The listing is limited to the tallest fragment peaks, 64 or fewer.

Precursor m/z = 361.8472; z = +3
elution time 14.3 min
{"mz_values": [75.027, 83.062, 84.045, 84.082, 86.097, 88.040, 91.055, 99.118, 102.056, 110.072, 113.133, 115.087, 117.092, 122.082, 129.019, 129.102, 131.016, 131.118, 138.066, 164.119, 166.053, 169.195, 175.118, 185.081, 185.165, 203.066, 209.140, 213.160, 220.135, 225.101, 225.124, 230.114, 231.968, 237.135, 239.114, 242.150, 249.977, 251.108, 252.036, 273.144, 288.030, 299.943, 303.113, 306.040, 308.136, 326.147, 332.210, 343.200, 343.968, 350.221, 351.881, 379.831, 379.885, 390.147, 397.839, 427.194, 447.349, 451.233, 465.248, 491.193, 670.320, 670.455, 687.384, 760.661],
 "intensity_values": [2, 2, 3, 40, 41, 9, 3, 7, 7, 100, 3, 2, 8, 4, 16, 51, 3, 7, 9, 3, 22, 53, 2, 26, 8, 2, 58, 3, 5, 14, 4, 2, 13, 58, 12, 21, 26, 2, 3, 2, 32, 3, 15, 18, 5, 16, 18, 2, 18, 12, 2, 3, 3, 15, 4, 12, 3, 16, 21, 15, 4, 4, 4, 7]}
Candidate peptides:
1. HVIDKTSHM(ox) [0.99]
PTMs: oxidation on M9; Chemical formula: C45H74N14O15S; Theoretical neutral mass: 1082.5179 Da; Share of listed intensity explained: 57%; Source protein: Uncharacterized bromodomain-containing protein 10 (BRD10, Q5HYC2); Protein's organism: Homo sapiens
Identified fragments:
* 166.053 = y1
* 303.113 = y2
* 390.147 = y3
* 491.193 = y4
* 237.135 = b2
* 350.221 = b3
* 465.248 = b4
* 102.056 = y1-CH4SO
* 239.114 = y2-CH4SO
* 326.147 = y3-CH4SO
* 427.194 = y4-CH4SO
* 670.320 = y6-CH4SO
* 332.210 = b3-H2O
* 451.233 = b8-NH3++
* 209.140 = a2
* 185.165 = internal-VI-CO
* 213.160 = internal-VI
* 225.101 = internal-SH
* 84.082 = imm. K-NH3
* 86.097 = imm. L/I
* 88.040 = imm. D
* 110.072 = imm. H

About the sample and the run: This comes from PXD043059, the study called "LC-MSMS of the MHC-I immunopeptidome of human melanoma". Sample source (organism): Homo sapiens. Sample conditions: extract: MHC class I immunoprecipitated peptides. These peptides were analyzed without prior protease digestion. The mass spectrometer was orbitrap.